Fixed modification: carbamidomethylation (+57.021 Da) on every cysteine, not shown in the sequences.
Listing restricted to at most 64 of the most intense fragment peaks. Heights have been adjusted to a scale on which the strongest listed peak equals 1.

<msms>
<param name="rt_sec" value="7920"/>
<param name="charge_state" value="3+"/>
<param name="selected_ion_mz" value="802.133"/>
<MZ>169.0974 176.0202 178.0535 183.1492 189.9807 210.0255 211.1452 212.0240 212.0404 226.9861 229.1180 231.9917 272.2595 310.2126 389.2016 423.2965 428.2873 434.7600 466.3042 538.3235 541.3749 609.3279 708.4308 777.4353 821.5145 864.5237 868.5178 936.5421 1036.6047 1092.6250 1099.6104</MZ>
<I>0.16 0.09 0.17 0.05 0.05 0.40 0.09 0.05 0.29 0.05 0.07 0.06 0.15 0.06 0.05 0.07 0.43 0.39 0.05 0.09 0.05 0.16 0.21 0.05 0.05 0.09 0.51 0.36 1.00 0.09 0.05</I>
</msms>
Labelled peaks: y4 428.2873, y5 541.3749, y8 868.5178, y8++ 434.7600, y10 1036.6047, b5 466.3042, b9 864.5237, b11 1092.6250, internal PA 169.0974, internal PL-CO 183.1492, internal PL 211.1452, internal LD 229.1180, internal VPL 310.2126, internal PLVL 423.2965, internal PLVLD 538.3235, internal PAPTEI 609.3279
Best match: GVPLVLDAVIDYLPAPTEIPAIK (prob. 0.90)
Chemical formula: C114H186N24O32 | Calculated mass: 2403.3665 Da | Intensity explained: 62% | Cleavages seen: 7 of 22 | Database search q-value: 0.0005 | From protein: Elongation factor G 1 (fusA, Q9HWD2) | Protein positions: 274-296 | Organism: Pseudomonas aeruginosa

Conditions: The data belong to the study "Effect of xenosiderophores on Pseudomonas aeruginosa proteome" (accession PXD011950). The analysed material came from Pseudomonas aeruginosa PAO1. Experimental condition: strain: PAO1; material: cell lysate; medium: iron-starvation medium. Proteins were cut into peptides with trypsin. Data were collected on Q Exactive.